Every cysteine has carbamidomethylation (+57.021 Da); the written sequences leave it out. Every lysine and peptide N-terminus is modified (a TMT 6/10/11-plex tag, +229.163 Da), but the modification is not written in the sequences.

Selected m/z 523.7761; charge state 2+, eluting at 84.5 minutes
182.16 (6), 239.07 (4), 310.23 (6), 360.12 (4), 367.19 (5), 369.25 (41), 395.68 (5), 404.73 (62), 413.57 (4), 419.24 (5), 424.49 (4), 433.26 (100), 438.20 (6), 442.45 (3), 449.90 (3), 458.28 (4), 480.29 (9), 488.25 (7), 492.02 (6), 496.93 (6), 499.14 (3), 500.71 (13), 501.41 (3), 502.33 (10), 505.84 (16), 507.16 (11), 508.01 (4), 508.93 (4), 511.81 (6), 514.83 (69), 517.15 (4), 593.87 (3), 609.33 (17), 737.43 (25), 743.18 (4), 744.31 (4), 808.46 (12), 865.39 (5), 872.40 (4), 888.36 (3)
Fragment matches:
182.16 y1 +Y
239.07 y2 +G
310.23 y3 +A
438.20 y4 +Q
367.19 b1 +H
480.29 b2 +L
609.33 b3 +E
737.43 b4 +Q
369.25 b4^2+
808.46 b5 +A
404.73 b5^2+
865.39 b6 +G
433.26 b6^2+
514.83 precursor-18^2+
ID: HLEQAGY [99%]
Chemical formula: C44[13C]4H72N11[15N]O14
Precursor mass error: -1.8 ppm
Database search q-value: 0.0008
Taxon: Rattus norvegicus

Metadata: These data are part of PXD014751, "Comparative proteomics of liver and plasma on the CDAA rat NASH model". Sampled organism(s): Rattus norvegicus. Conditions of this sample: strain: Han Wistar (RjHan:WI); time: 12 weeks on diet; diet: CDAA and CSAA animals mixed in one TMT plex. The proteins were cleaved with trypsin. The mass spectrometer used was Orbitrap Fusion Lumos, with CID as the fragmentation method. Fragment tolerance: 0.5 m/z.